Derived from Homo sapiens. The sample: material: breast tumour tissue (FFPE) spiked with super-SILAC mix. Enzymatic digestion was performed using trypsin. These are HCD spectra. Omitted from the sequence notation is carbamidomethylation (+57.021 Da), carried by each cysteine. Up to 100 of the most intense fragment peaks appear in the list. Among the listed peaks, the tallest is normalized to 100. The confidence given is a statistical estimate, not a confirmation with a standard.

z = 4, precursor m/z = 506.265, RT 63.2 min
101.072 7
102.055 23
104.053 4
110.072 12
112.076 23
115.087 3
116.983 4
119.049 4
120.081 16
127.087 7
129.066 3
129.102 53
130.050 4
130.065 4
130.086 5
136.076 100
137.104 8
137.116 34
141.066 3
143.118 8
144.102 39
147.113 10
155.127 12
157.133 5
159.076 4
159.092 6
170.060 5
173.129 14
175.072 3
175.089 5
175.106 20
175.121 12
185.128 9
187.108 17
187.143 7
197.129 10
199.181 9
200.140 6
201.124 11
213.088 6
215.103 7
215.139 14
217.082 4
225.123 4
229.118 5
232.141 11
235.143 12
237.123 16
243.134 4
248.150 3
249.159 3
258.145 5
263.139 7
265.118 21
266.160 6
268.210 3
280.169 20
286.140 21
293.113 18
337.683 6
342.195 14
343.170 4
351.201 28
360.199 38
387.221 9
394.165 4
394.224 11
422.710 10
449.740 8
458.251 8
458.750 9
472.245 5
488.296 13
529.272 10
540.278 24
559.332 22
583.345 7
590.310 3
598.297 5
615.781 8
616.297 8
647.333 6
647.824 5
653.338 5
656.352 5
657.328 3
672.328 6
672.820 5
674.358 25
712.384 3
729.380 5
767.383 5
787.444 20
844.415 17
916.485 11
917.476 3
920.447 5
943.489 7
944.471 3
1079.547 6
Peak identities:
- 175.121: y(1)
- 232.141: y(2)
- 360.199: y(3)
- 488.296: y(4)
- 559.332: y(5)
- 280.169: y(5)^2
- 674.358: y(6)
- 337.683: y(6)^2
- 787.444: y(7)
- 394.224: y(7)^2
- 916.485: y(8)
- 458.750: y(8)^2
- 1079.547: y(9)
- 540.278: y(9)^2
- 647.333: y(11)^2
- 529.272: b(4)
- 616.297: b(5)
- 729.380: b(6)
- 844.415: b(7)
- 422.710: b(7)^2
- 943.489: b(8)
- 472.245: b(8)^2
- 343.170: y(3)-NH3
- 656.352: y(6)-H2O
- 657.328: y(6)-NH3
- 449.740: y(8)-H2O^2
- 598.297: b(5)-H2O
- 101.072: imm Q
- 102.055: imm E
- 136.076: imm Y
Proposed peptide: DRKESLDVYELDAKQGR
Reliability: 0.99
Modifications: none
Explained intensity: 41%
Backbone bonds with an ion: 13 of 16
Protein's organism: Homo sapiens
Stretches of unproven order: D1-E4